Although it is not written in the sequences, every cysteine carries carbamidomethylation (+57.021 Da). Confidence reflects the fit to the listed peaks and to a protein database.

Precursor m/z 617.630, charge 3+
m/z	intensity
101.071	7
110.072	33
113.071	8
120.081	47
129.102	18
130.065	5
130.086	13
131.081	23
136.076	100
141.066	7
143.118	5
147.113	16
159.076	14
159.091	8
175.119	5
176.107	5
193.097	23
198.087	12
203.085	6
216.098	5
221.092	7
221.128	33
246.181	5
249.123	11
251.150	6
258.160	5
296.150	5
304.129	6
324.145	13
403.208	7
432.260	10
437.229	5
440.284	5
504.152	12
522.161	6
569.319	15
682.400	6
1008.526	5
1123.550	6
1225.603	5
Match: ASGYTFTDYYIHWVK (99%)
Modifications: none; Monoisotopic mass: 1849.8675 Da; Matched intensity: 84%; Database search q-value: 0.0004; Species: Rattus norvegicus; Precursor neutral mass: 1849.868 Da
Peak assignments: 136.076 [imm(Y)] | 120.081 [imm(F)] | 221.128 [int. TF-CO] | 110.072 [imm(H)] | 131.081 [a2+] | 193.097 [int. GY-CO] | 129.102 [y1-H2O+] | 147.113 [y1+] | 569.319 [y4+] | 159.076 [b2+] | 130.086 [y1-NH3+] | 324.145 [int. HW] | 198.087 [b3-H2O+] | 249.123 [int. TF] | 432.260 [y3+] | 159.091 [imm(W)] | 141.066 [b2-H2O+] | 221.092 [int. GY] | 1123.550 [y8+] | 251.150 [int. IH] | 682.400 [y5+] | 246.181 [y2+] | 437.229 [int. IHW] | 216.098 [b3+] | 1008.526 [y7+] | 296.150 [int. HW-CO]

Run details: In terms of species, the sample is from Rattus norvegicus. Sample details: method: nanoLC-MS/MS, data-dependent acquisition, label-free. Digestion protease: trypsin.